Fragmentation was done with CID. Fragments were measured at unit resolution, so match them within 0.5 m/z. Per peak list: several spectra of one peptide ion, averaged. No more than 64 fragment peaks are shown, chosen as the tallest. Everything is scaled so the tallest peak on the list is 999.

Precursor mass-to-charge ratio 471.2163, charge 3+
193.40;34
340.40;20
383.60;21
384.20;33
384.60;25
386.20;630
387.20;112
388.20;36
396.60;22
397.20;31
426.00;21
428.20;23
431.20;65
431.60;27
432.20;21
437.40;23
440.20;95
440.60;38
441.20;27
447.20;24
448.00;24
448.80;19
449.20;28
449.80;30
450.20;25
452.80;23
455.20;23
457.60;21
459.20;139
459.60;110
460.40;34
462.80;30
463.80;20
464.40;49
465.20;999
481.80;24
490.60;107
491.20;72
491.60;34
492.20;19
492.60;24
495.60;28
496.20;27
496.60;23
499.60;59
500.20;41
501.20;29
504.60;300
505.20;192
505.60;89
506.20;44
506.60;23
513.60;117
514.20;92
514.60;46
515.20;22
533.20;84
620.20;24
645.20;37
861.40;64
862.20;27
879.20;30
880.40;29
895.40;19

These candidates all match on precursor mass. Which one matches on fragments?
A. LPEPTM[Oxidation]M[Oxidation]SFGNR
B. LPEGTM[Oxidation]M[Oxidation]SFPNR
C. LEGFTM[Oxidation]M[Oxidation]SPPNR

B. Matched ions (b and y): 2 for A, 10 for B and 4 for C.

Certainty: almost certain, 99%
Assigned peaks:
386.20 y(3)
533.20 y(4)
620.20 y(5)
384.20 y(6)^2+
457.60 y(7)^2+
397.20 b(4)
645.20 b(6)
879.20 b(8)
440.20 b(8)^2+
513.60 b(9)^2+
504.60 b(9)-H2O^2+
465.20 prec-H2O^3+
387.20 y(3) iso1